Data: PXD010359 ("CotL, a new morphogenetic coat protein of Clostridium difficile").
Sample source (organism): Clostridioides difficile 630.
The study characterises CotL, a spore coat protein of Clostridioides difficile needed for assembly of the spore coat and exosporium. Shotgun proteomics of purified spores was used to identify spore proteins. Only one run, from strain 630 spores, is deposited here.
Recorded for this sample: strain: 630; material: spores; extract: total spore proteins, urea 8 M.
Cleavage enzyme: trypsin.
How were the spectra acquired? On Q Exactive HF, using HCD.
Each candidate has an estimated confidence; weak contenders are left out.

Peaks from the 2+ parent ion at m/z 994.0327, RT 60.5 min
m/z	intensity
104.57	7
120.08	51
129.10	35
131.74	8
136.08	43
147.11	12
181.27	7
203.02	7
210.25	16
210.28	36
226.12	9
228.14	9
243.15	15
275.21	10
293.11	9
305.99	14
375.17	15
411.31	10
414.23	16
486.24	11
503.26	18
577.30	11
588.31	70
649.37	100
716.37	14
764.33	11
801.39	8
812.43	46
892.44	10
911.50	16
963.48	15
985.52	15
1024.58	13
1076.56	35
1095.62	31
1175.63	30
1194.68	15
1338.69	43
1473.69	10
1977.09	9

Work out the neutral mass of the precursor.
It is 1986.051 Da, since (m/z − 1.00728) × 2 gives that value.

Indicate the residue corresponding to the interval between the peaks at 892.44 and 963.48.
For a gap of 71.04, the match is alanine (A), with residue mass 71.04.

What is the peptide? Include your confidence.
KGLDYSEVAIVYPYNKK
Probability: 99%

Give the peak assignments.
147.11	y1
275.21	y2
649.37	y5
812.43	y6
911.50	y7
1024.58	y8
1095.62	y9
1194.68	y10
414.23	b4
577.30	b5
892.44	b8
963.48	b9
1076.56	b10
1175.63	b11
1338.69	b12
129.10	y1-18
985.52	parent-17^2
243.15	internal NK
375.17	internal PYN
503.26	internal PYNK
136.08	imm(Y)

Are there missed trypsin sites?
The chain stayed uncut after K1 and K16, which makes 2.

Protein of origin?
DNA helicase, UvrD/REP type (CD630_13300, Q18BJ7), residues 454 to 470.

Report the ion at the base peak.
mz=649.37; ion=y5; description=the last 5 residues (PYNKK), charge 1+